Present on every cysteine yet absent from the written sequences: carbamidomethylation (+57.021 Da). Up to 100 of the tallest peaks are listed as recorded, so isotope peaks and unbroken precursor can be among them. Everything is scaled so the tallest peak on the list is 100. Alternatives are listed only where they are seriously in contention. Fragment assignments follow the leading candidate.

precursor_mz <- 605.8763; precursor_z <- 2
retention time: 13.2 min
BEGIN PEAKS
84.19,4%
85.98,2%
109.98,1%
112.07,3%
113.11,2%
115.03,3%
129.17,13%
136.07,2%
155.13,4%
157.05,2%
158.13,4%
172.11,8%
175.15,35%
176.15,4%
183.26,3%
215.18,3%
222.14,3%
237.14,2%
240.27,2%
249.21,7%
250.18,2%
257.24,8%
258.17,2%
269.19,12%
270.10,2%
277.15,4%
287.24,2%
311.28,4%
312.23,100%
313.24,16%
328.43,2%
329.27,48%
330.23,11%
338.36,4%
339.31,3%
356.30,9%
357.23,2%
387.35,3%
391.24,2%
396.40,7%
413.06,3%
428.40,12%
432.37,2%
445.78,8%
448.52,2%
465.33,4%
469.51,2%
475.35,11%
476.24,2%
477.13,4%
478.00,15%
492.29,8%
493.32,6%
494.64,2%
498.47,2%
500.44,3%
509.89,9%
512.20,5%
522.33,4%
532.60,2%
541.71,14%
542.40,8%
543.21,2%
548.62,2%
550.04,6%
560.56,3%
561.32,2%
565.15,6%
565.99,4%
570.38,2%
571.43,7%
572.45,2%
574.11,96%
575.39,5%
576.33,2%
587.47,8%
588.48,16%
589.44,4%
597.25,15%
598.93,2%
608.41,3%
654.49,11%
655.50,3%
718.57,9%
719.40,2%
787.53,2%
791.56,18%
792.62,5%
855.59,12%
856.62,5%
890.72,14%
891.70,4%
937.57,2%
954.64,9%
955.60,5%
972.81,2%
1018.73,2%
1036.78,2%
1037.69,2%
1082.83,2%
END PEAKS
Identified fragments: y1 +R = 175.15, y3 +IV = 387.35, y4 +I = 500.44, y5 +A = 571.43, y6 +M(ox) = 718.57, y7 +H = 855.59, y7^2+ = 428.40, y8 +V = 954.64, y8^2+ = 478.00, y9 +K = 1082.83, b3 +KKV = 356.30, y1-NH3 = 158.13, b3-H2O = 338.36, b4-H2O = 475.35, a4 = 465.33, parent-H2O^2+ = 597.25, b3 13C = 357.23, b4-H2O 13C = 476.24, y5 13C = 572.45, y6 13C = 719.40, y7 13C = 856.62, y8 13C = 955.60
First choice: KKVHM(ox)AIIVR
Chance of being right: 99%
Mods: oxidation on M5; Precursor error: +0.1 ppm; Intensity explained: 22%; Bond coverage: 8 of 9; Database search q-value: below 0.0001; From protein: Ribosomal protein RPL23 (RPL23, A0A125YJR7); Order taken from the database: I8-V9

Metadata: Sample species: Toxoplasma gondii. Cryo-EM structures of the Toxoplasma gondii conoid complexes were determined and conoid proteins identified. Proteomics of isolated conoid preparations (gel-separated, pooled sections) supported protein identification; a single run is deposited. Proteolysis: trypsin. Spectra were acquired on Orbitrap Eclipse. MS2 resolution: low (0.5 m/z tolerance).